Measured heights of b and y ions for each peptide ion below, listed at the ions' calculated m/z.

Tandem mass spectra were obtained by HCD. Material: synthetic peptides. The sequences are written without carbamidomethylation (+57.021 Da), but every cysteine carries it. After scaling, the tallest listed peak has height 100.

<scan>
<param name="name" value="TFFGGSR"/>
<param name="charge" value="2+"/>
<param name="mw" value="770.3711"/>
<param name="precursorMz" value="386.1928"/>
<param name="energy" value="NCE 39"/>
<peaks>
<Peak peak_mz="670.331" relInt="7" annotation="y6"/>
<Peak peak_mz="523.262" relInt="99" annotation="y5"/>
<Peak peak_mz="376.194" relInt="58" annotation="y4"/>
<Peak peak_mz="249.123" relInt="10" annotation="b2"/>
<Peak peak_mz="175.119" relInt="100" annotation="y1"/>
</peaks>
</scan>

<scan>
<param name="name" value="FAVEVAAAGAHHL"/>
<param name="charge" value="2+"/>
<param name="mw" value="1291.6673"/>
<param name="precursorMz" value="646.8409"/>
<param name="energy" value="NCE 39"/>
<peaks>
<Peak peak_mz="1145.606" relInt="1" annotation="y12"/>
<Peak peak_mz="1074.569" relInt="5" annotation="y11"/>
<Peak peak_mz="975.501" relInt="10" annotation="y10"/>
<Peak peak_mz="846.458" relInt="18" annotation="y9"/>
<Peak peak_mz="816.425" relInt="2" annotation="b9"/>
<Peak peak_mz="747.390" relInt="29" annotation="y8"/>
<Peak peak_mz="688.366" relInt="1" annotation="b7"/>
<Peak peak_mz="676.353" relInt="20" annotation="y7"/>
<Peak peak_mz="605.315" relInt="19" annotation="y6"/>
<Peak peak_mz="534.278" relInt="18" annotation="y5"/>
<Peak peak_mz="477.257" relInt="5" annotation="y4"/>
<Peak peak_mz="447.224" relInt="15" annotation="b4"/>
<Peak peak_mz="406.220" relInt="30" annotation="y3"/>
<Peak peak_mz="374.198" relInt="1" annotation="y8 2+"/>
<Peak peak_mz="318.181" relInt="24" annotation="b3"/>
<Peak peak_mz="269.161" relInt="50" annotation="y2"/>
<Peak peak_mz="219.113" relInt="100" annotation="b2"/>
<Peak peak_mz="132.102" relInt="2" annotation="y1"/>
</peaks>
</scan>

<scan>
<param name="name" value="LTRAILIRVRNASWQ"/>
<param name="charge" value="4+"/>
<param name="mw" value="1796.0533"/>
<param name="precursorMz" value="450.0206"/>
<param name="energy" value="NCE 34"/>
<peaks>
<Peak peak_mz="732.960" relInt="11" annotation="b13 2+"/>
<Peak peak_mz="713.917" relInt="7" annotation="y12 2+"/>
<Peak peak_mz="621.857" relInt="14" annotation="y10 2+"/>
<Peak peak_mz="596.904" relInt="3" annotation="b10 2+"/>
<Peak peak_mz="565.315" relInt="15" annotation="y9 2+"/>
<Peak peak_mz="561.997" relInt="86" annotation="y14 3+"/>
<Peak peak_mz="555.361" relInt="10" annotation="b5"/>
<Peak peak_mz="551.002" relInt="100" annotation="b14 3+"/>
<Peak peak_mz="528.314" relInt="7" annotation="y13 3+"/>
<Peak peak_mz="488.976" relInt="53" annotation="b13 3+"/>
<Peak peak_mz="459.965" relInt="6" annotation="b12 3+"/>
<Peak peak_mz="442.277" relInt="7" annotation="b4"/>
<Peak peak_mz="436.286" relInt="11" annotation="b11 3+"/>
<Peak peak_mz="398.272" relInt="2" annotation="b10 3+"/>
<Peak peak_mz="371.240" relInt="7" annotation="b3"/>
<Peak peak_mz="333.156" relInt="2" annotation="y2"/>
<Peak peak_mz="215.139" relInt="8" annotation="b2"/>
<Peak peak_mz="186.124" relInt="2" annotation="b3 2+"/>
<Peak peak_mz="147.076" relInt="41" annotation="y1"/>
</peaks>
</scan>

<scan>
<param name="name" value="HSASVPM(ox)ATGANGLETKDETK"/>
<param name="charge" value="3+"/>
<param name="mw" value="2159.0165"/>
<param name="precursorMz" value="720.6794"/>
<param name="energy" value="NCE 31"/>
<peaks>
<Peak peak_mz="1434.707" relInt="7" annotation="y14"/>
<Peak peak_mz="1363.670" relInt="12" annotation="y13"/>
<Peak peak_mz="1262.622" relInt="24" annotation="y12"/>
<Peak peak_mz="1134.564" relInt="29" annotation="y10"/>
<Peak peak_mz="1020.521" relInt="31" annotation="y9"/>
<Peak peak_mz="1011.986" relInt="9" annotation="y20 2+"/>
<Peak peak_mz="1007.463" relInt="13" annotation="b20 2+"/>
<Peak peak_mz="963.499" relInt="13" annotation="y8"/>
<Peak peak_mz="955.430" relInt="7" annotation="b10"/>
<Peak peak_mz="892.418" relInt="90" annotation="b18 2+"/>
<Peak peak_mz="850.415" relInt="32" annotation="y7"/>
<Peak peak_mz="839.901" relInt="54" annotation="y16 2+"/>
<Peak peak_mz="797.361" relInt="13" annotation="b8"/>
<Peak peak_mz="726.324" relInt="16" annotation="b7"/>
<Peak peak_mz="717.857" relInt="8" annotation="y14 2+"/>
<Peak peak_mz="682.339" relInt="18" annotation="y13 2+"/>
<Peak peak_mz="631.815" relInt="14" annotation="y12 2+"/>
<Peak peak_mz="620.325" relInt="13" annotation="y5"/>
<Peak peak_mz="599.269" relInt="17" annotation="b13 2+"/>
<Peak peak_mz="579.289" relInt="25" annotation="b6"/>
<Peak peak_mz="567.786" relInt="20" annotation="y10 2+"/>
<Peak peak_mz="510.764" relInt="15" annotation="y9 2+"/>
<Peak peak_mz="492.230" relInt="15" annotation="y4"/>
<Peak peak_mz="482.236" relInt="100" annotation="b5"/>
<Peak peak_mz="478.219" relInt="13" annotation="b10 2+"/>
<Peak peak_mz="449.708" relInt="17" annotation="b9 2+"/>
<Peak peak_mz="399.184" relInt="21" annotation="b8 2+"/>
<Peak peak_mz="383.167" relInt="9" annotation="b4"/>
<Peak peak_mz="377.203" relInt="9" annotation="y3"/>
<Peak peak_mz="363.666" relInt="53" annotation="b7 2+"/>
<Peak peak_mz="361.190" relInt="18" annotation="y6 2+"/>
<Peak peak_mz="290.148" relInt="43" annotation="b6 2+"/>
<Peak peak_mz="248.160" relInt="40" annotation="y2"/>
<Peak peak_mz="225.098" relInt="52" annotation="b2"/>
<Peak peak_mz="147.113" relInt="11" annotation="y1"/>
</peaks>
</scan>

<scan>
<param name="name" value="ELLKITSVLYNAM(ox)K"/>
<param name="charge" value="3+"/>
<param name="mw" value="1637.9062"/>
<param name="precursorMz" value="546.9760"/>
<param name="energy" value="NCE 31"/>
<peaks>
<Peak peak_mz="1155.608" relInt="3" annotation="y10"/>
<Peak peak_mz="1042.524" relInt="3" annotation="y9"/>
<Peak peak_mz="997.629" relInt="3" annotation="b9"/>
<Peak peak_mz="941.476" relInt="2" annotation="y8"/>
<Peak peak_mz="884.545" relInt="20" annotation="b8"/>
<Peak peak_mz="854.444" relInt="5" annotation="y7"/>
<Peak peak_mz="785.477" relInt="17" annotation="b7"/>
<Peak peak_mz="755.376" relInt="55" annotation="y6"/>
<Peak peak_mz="698.897" relInt="4" annotation="y12 2+"/>
<Peak peak_mz="698.445" relInt="4" annotation="b6"/>
<Peak peak_mz="642.292" relInt="100" annotation="y5"/>
<Peak peak_mz="597.397" relInt="7" annotation="b5"/>
<Peak peak_mz="484.313" relInt="4" annotation="b4"/>
<Peak peak_mz="479.228" relInt="48" annotation="y4"/>
<Peak peak_mz="393.242" relInt="1" annotation="b7 2+"/>
<Peak peak_mz="378.191" relInt="10" annotation="y6 2+"/>
<Peak peak_mz="365.185" relInt="21" annotation="y3"/>
<Peak peak_mz="356.218" relInt="3" annotation="b3"/>
<Peak peak_mz="321.649" relInt="6" annotation="y5 2+"/>
<Peak peak_mz="294.148" relInt="17" annotation="y2"/>
<Peak peak_mz="243.134" relInt="7" annotation="b2"/>
<Peak peak_mz="147.113" relInt="5" annotation="y1"/>
</peaks>
</scan>

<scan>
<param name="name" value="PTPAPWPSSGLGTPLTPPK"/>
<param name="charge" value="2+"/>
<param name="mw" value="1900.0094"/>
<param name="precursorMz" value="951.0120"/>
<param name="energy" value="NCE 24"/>
<peaks>
<Peak peak_mz="1702.916" relInt="2" annotation="y17"/>
<Peak peak_mz="1560.806" relInt="9" annotation="b16"/>
<Peak peak_mz="1534.826" relInt="29" annotation="y15"/>
<Peak peak_mz="1437.774" relInt="4" annotation="y14"/>
<Peak peak_mz="1251.694" relInt="28" annotation="y13"/>
<Peak peak_mz="1249.621" relInt="3" annotation="b13"/>
<Peak peak_mz="1154.642" relInt="1" annotation="y12"/>
<Peak peak_mz="1091.552" relInt="2" annotation="b11"/>
<Peak peak_mz="902.486" relInt="10" annotation="y18 2+"/>
<Peak peak_mz="851.962" relInt="100" annotation="y17 2+"/>
<Peak peak_mz="834.414" relInt="1" annotation="b8"/>
<Peak peak_mz="810.472" relInt="2" annotation="y8"/>
<Peak peak_mz="803.435" relInt="4" annotation="y16 2+"/>
<Peak peak_mz="767.917" relInt="31" annotation="y15 2+"/>
<Peak peak_mz="719.390" relInt="2" annotation="y14 2+"/>
<Peak peak_mz="652.403" relInt="6" annotation="y6"/>
<Peak peak_mz="650.330" relInt="9" annotation="b6"/>
<Peak peak_mz="626.351" relInt="3" annotation="y13 2+"/>
<Peak peak_mz="464.250" relInt="2" annotation="b5"/>
<Peak peak_mz="442.266" relInt="2" annotation="y4"/>
<Peak peak_mz="367.198" relInt="25" annotation="b4"/>
<Peak peak_mz="341.218" relInt="34" annotation="y3"/>
<Peak peak_mz="296.160" relInt="2" annotation="b3"/>
<Peak peak_mz="244.166" relInt="3" annotation="y2"/>
<Peak peak_mz="199.108" relInt="7" annotation="b2"/>
</peaks>
</scan>

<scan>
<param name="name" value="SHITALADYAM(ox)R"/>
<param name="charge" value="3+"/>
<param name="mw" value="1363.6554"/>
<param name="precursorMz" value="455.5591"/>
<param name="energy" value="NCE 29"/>
<peaks>
<Peak peak_mz="972.479" relInt="1" annotation="b9"/>
<Peak peak_mz="855.403" relInt="1" annotation="y7"/>
<Peak peak_mz="809.415" relInt="28" annotation="b8"/>
<Peak peak_mz="742.319" relInt="36" annotation="y6"/>
<Peak peak_mz="694.388" relInt="17" annotation="b7"/>
<Peak peak_mz="671.282" relInt="77" annotation="y5"/>
<Peak peak_mz="623.351" relInt="81" annotation="b6"/>
<Peak peak_mz="556.255" relInt="67" annotation="y4"/>
<Peak peak_mz="510.267" relInt="100" annotation="b5"/>
<Peak peak_mz="439.230" relInt="16" annotation="b4"/>
<Peak peak_mz="405.211" relInt="2" annotation="b8 2+"/>
<Peak peak_mz="393.191" relInt="86" annotation="y3"/>
<Peak peak_mz="371.663" relInt="3" annotation="y6 2+"/>
<Peak peak_mz="347.698" relInt="4" annotation="b7 2+"/>
<Peak peak_mz="338.182" relInt="27" annotation="b3"/>
<Peak peak_mz="336.145" relInt="4" annotation="y5 2+"/>
<Peak peak_mz="322.154" relInt="24" annotation="y2"/>
<Peak peak_mz="312.179" relInt="3" annotation="b6 2+"/>
<Peak peak_mz="278.631" relInt="22" annotation="y4 2+"/>
<Peak peak_mz="225.098" relInt="27" annotation="b2"/>
<Peak peak_mz="197.099" relInt="4" annotation="y3 2+"/>
<Peak peak_mz="175.119" relInt="10" annotation="y1"/>
</peaks>
</scan>

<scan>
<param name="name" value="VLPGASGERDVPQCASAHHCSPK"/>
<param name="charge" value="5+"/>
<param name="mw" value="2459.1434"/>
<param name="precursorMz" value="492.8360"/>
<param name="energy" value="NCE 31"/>
<peaks>
<Peak peak_mz="923.415" relInt="16" annotation="y8"/>
<Peak peak_mz="765.346" relInt="15" annotation="y6"/>
<Peak peak_mz="717.653" relInt="100" annotation="y20 3+"/>
<Peak peak_mz="698.646" relInt="21" annotation="y19 3+"/>
<Peak peak_mz="690.301" relInt="21" annotation="y12 2+"/>
<Peak peak_mz="674.967" relInt="19" annotation="y18 3+"/>
<Peak peak_mz="628.287" relInt="38" annotation="y5"/>
<Peak peak_mz="583.935" relInt="8" annotation="y15 3+"/>
<Peak peak_mz="577.745" relInt="58" annotation="y10 2+"/>
<Peak peak_mz="497.730" relInt="58" annotation="y9 2+"/>
<Peak peak_mz="491.228" relInt="14" annotation="y4"/>
<Peak peak_mz="462.211" relInt="37" annotation="y8 2+"/>
<Peak peak_mz="460.536" relInt="14" annotation="y12 3+"/>
<Peak peak_mz="418.695" relInt="10" annotation="y7 2+"/>
<Peak peak_mz="383.177" relInt="27" annotation="y6 2+"/>
<Peak peak_mz="331.198" relInt="7" annotation="y3"/>
<Peak peak_mz="314.647" relInt="7" annotation="y5 2+"/>
<Peak peak_mz="244.166" relInt="32" annotation="y2"/>
<Peak peak_mz="213.160" relInt="44" annotation="b2"/>
<Peak peak_mz="147.113" relInt="21" annotation="y1"/>
</peaks>
</scan>

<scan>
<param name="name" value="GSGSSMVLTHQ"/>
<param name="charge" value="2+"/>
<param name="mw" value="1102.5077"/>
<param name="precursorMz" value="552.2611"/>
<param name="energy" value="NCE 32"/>
<peaks>
<Peak peak_mz="959.461" relInt="27" annotation="y9"/>
<Peak peak_mz="902.440" relInt="19" annotation="y8"/>
<Peak peak_mz="815.408" relInt="55" annotation="y7"/>
<Peak peak_mz="728.376" relInt="73" annotation="y6"/>
<Peak peak_mz="606.255" relInt="2" annotation="b7"/>
<Peak peak_mz="597.336" relInt="100" annotation="y5"/>
<Peak peak_mz="507.187" relInt="4" annotation="b6"/>
<Peak peak_mz="498.267" relInt="92" annotation="y4"/>
<Peak peak_mz="385.183" relInt="63" annotation="y3"/>
<Peak peak_mz="376.146" relInt="7" annotation="b5"/>
<Peak peak_mz="289.114" relInt="13" annotation="b4"/>
<Peak peak_mz="284.135" relInt="81" annotation="y2"/>
<Peak peak_mz="202.082" relInt="4" annotation="b3"/>
<Peak peak_mz="147.076" relInt="17" annotation="y1"/>
<Peak peak_mz="145.061" relInt="33" annotation="b2"/>
</peaks>
</scan>

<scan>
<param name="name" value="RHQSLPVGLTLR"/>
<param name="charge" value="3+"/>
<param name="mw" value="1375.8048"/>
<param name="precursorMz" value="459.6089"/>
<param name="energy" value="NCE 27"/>
<peaks>
<Peak peak_mz="955.594" relInt="1" annotation="y9"/>
<Peak peak_mz="875.485" relInt="3" annotation="b8"/>
<Peak peak_mz="868.561" relInt="1" annotation="y8"/>
<Peak peak_mz="818.463" relInt="2" annotation="b7"/>
<Peak peak_mz="755.477" relInt="98" annotation="y7"/>
<Peak peak_mz="658.425" relInt="31" annotation="y6"/>
<Peak peak_mz="622.342" relInt="85" annotation="b5"/>
<Peak peak_mz="559.356" relInt="100" annotation="y5"/>
<Peak peak_mz="545.312" relInt="1" annotation="b10 2+"/>
<Peak peak_mz="542.330" relInt="1" annotation="y10 2+"/>
<Peak peak_mz="509.258" relInt="40" annotation="b4"/>
<Peak peak_mz="502.335" relInt="8" annotation="y4"/>
<Peak peak_mz="494.788" relInt="1" annotation="b9 2+"/>
<Peak peak_mz="438.246" relInt="3" annotation="b8 2+"/>
<Peak peak_mz="434.784" relInt="1" annotation="y8 2+"/>
<Peak peak_mz="422.226" relInt="3" annotation="b3"/>
<Peak peak_mz="409.735" relInt="3" annotation="b7 2+"/>
<Peak peak_mz="389.251" relInt="11" annotation="y3"/>
<Peak peak_mz="378.242" relInt="65" annotation="y7 2+"/>
<Peak peak_mz="360.201" relInt="16" annotation="b6 2+"/>
<Peak peak_mz="329.716" relInt="1" annotation="y6 2+"/>
<Peak peak_mz="311.675" relInt="27" annotation="b5 2+"/>
<Peak peak_mz="294.167" relInt="6" annotation="b2"/>
<Peak peak_mz="288.203" relInt="2" annotation="y2"/>
<Peak peak_mz="255.133" relInt="48" annotation="b4 2+"/>
<Peak peak_mz="251.671" relInt="1" annotation="y4 2+"/>
<Peak peak_mz="211.617" relInt="8" annotation="b3 2+"/>
<Peak peak_mz="175.119" relInt="4" annotation="y1"/>
</peaks>
</scan>

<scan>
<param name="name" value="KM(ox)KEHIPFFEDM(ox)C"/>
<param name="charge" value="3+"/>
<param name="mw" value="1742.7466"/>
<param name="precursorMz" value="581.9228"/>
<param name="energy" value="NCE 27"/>
<peaks>
<Peak peak_mz="961.343" relInt="6" annotation="y7"/>
<Peak peak_mz="783.360" relInt="49" annotation="b12 2+"/>
<Peak peak_mz="717.222" relInt="2" annotation="y5"/>
<Peak peak_mz="709.842" relInt="42" annotation="b11 2+"/>
<Peak peak_mz="670.334" relInt="4" annotation="b5"/>
<Peak peak_mz="652.329" relInt="16" annotation="b10 2+"/>
<Peak peak_mz="587.807" relInt="12" annotation="b9 2+"/>
<Peak peak_mz="514.273" relInt="10" annotation="b8 2+"/>
<Peak peak_mz="441.111" relInt="6" annotation="y3"/>
<Peak peak_mz="440.739" relInt="3" annotation="b7 2+"/>
<Peak peak_mz="392.213" relInt="53" annotation="b6 2+"/>
<Peak peak_mz="335.671" relInt="4" annotation="b5 2+"/>
<Peak peak_mz="326.084" relInt="11" annotation="y2"/>
<Peak peak_mz="276.138" relInt="2" annotation="b2"/>
<Peak peak_mz="179.048" relInt="100" annotation="y1"/>
</peaks>
</scan>

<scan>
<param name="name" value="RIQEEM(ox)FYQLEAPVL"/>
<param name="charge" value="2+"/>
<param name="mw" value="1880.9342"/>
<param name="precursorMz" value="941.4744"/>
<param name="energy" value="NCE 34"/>
<peaks>
<Peak peak_mz="1554.726" relInt="24" annotation="b12"/>
<Peak peak_mz="1484.698" relInt="11" annotation="y12"/>
<Peak peak_mz="1483.689" relInt="31" annotation="b11"/>
<Peak peak_mz="1355.655" relInt="2" annotation="y11"/>
<Peak peak_mz="1354.646" relInt="5" annotation="b10"/>
<Peak peak_mz="1241.562" relInt="33" annotation="b9"/>
<Peak peak_mz="1113.503" relInt="24" annotation="b8"/>
<Peak peak_mz="950.440" relInt="42" annotation="b7"/>
<Peak peak_mz="803.372" relInt="23" annotation="b6"/>
<Peak peak_mz="742.348" relInt="1" annotation="b11 2+"/>
<Peak peak_mz="677.827" relInt="14" annotation="b10 2+"/>
<Peak peak_mz="656.336" relInt="12" annotation="b5"/>
<Peak peak_mz="621.285" relInt="9" annotation="b9 2+"/>
<Peak peak_mz="557.255" relInt="10" annotation="b8 2+"/>
<Peak peak_mz="528.303" relInt="1" annotation="y5"/>
<Peak peak_mz="527.294" relInt="8" annotation="b4"/>
<Peak peak_mz="475.724" relInt="9" annotation="b7 2+"/>
<Peak peak_mz="399.260" relInt="22" annotation="y4"/>
<Peak peak_mz="398.251" relInt="7" annotation="b3"/>
<Peak peak_mz="328.223" relInt="100" annotation="y3"/>
<Peak peak_mz="270.192" relInt="2" annotation="b2"/>
<Peak peak_mz="231.170" relInt="20" annotation="y2"/>
<Peak peak_mz="132.102" relInt="1" annotation="y1"/>
</peaks>
</scan>

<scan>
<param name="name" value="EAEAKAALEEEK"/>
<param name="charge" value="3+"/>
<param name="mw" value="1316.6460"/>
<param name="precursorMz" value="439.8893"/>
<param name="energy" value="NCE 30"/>
<peaks>
<Peak peak_mz="917.494" relInt="3" annotation="y8"/>
<Peak peak_mz="789.399" relInt="44" annotation="y7"/>
<Peak peak_mz="718.362" relInt="28" annotation="y6"/>
<Peak peak_mz="671.336" relInt="2" annotation="b7"/>
<Peak peak_mz="647.325" relInt="45" annotation="y5"/>
<Peak peak_mz="594.809" relInt="9" annotation="y11 2+"/>
<Peak peak_mz="559.290" relInt="11" annotation="y10 2+"/>
<Peak peak_mz="534.241" relInt="100" annotation="y4"/>
<Peak peak_mz="494.769" relInt="23" annotation="y9 2+"/>
<Peak peak_mz="459.251" relInt="23" annotation="y8 2+"/>
<Peak peak_mz="405.198" relInt="22" annotation="y3"/>
<Peak peak_mz="330.130" relInt="1" annotation="b3"/>
<Peak peak_mz="324.166" relInt="10" annotation="y5 2+"/>
<Peak peak_mz="276.155" relInt="38" annotation="y2"/>
<Peak peak_mz="201.087" relInt="10" annotation="b2"/>
<Peak peak_mz="147.113" relInt="28" annotation="y1"/>
</peaks>
</scan>

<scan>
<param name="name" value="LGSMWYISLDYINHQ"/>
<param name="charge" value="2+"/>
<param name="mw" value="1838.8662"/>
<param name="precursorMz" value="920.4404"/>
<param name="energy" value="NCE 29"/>
<peaks>
<Peak peak_mz="1451.695" relInt="50" annotation="y11"/>
<Peak peak_mz="1265.616" relInt="88" annotation="y10"/>
<Peak peak_mz="1102.553" relInt="99" annotation="y9"/>
<Peak peak_mz="989.469" relInt="100" annotation="y8"/>
<Peak peak_mz="902.437" relInt="48" annotation="y7"/>
<Peak peak_mz="738.328" relInt="22" annotation="b6"/>
<Peak peak_mz="674.326" relInt="28" annotation="y5"/>
<Peak peak_mz="575.265" relInt="20" annotation="b5"/>
<Peak peak_mz="398.178" relInt="35" annotation="y3"/>
<Peak peak_mz="284.135" relInt="33" annotation="y2"/>
<Peak peak_mz="258.145" relInt="23" annotation="b3"/>
<Peak peak_mz="147.076" relInt="75" annotation="y1"/>
</peaks>
</scan>